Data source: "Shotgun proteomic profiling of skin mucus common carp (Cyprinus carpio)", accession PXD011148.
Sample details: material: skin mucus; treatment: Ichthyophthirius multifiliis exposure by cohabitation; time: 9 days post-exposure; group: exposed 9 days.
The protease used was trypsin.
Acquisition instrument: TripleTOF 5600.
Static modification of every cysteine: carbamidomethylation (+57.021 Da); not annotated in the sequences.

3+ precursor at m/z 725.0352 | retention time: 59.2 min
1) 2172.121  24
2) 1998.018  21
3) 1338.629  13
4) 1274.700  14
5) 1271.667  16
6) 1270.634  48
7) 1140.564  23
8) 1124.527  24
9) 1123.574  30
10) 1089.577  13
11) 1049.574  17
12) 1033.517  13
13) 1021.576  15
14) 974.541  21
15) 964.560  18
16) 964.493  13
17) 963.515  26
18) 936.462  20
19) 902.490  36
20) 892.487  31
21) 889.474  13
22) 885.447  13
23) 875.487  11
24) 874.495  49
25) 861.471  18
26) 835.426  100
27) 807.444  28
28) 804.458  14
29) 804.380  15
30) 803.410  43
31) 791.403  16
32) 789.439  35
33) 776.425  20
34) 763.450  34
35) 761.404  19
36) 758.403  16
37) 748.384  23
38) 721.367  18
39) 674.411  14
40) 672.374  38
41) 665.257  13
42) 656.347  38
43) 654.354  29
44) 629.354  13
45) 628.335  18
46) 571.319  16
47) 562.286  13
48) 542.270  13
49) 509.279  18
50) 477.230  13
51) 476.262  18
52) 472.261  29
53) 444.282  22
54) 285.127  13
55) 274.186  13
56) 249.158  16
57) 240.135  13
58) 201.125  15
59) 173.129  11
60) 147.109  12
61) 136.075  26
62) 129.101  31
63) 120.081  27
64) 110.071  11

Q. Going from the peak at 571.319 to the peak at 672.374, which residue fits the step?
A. Gap of 101.055 observed, consistent with residue mass 101.048 for threonine (T).

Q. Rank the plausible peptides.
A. VRTDVTYPTGFM[Oxidation]DVVSIEK 99%

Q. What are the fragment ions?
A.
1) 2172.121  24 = ?
2) 1998.018  21 = ?
3) 1338.629  13 = ?
4) 1274.700  14 = ?
5) 1271.667  16 = ?
6) 1270.634  48 = ?
7) 1140.564  23 = y10
8) 1124.527  24 = ?
9) 1123.574  30 = ?
10) 1089.577  13 = ?
11) 1049.574  17 = ?
12) 1033.517  13 = b9
13) 1021.576  15 = ?
14) 974.541  21 = ?
15) 964.560  18 = ?
16) 964.493  13 = ?
17) 963.515  26 = ?
18) 936.462  20 = y8
19) 902.490  36 = ?
20) 892.487  31 = ?
21) 889.474  13 = ?
22) 885.447  13 = ?
23) 875.487  11 = ?
24) 874.495  49 = ?
25) 861.471  18 = ?
26) 835.426  100 = b7
27) 807.444  28 = ?
28) 804.458  14 = ?
29) 804.380  15 = ?
30) 803.410  43 = ?
31) 791.403  16 = ?
32) 789.439  35 = y7
33) 776.425  20 = ?
34) 763.450  34 = ?
35) 761.404  19 = ?
36) 758.403  16 = ?
37) 748.384  23 = ?
38) 721.367  18 = ?
39) 674.411  14 = y6
40) 672.374  38 = b6
41) 665.257  13 = PTGFM[Oxidation]D internal
42) 656.347  38 = ?
43) 654.354  29 = b6-H2O
44) 629.354  13 = ?
45) 628.335  18 = ?
46) 571.319  16 = b5
47) 562.286  13 = ?
48) 542.270  13 = y9^2
49) 509.279  18 = ?
50) 477.230  13 = ?
51) 476.262  18 = y4
52) 472.261  29 = b4
53) 444.282  22 = ?
54) 285.127  13 = ?
55) 274.186  13 = ?
56) 249.158  16 = ?
57) 240.135  13 = ?
58) 201.125  15 = ?
59) 173.129  11 = ?
60) 147.109  12 = ?
61) 136.075  26 = imm Y
62) 129.101  31 = y1-H2O
63) 120.081  27 = b2-NH3^2
64) 110.071  11 = ?

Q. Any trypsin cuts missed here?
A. Missed cleavages: 1; C-terminal to R2.

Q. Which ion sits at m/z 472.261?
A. The ion at m/z 472.261 is b4, corresponding to the first 4 residues (VRTD), charge 1+.

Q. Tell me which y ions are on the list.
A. y4, y6, y7, y8, y9 and y10.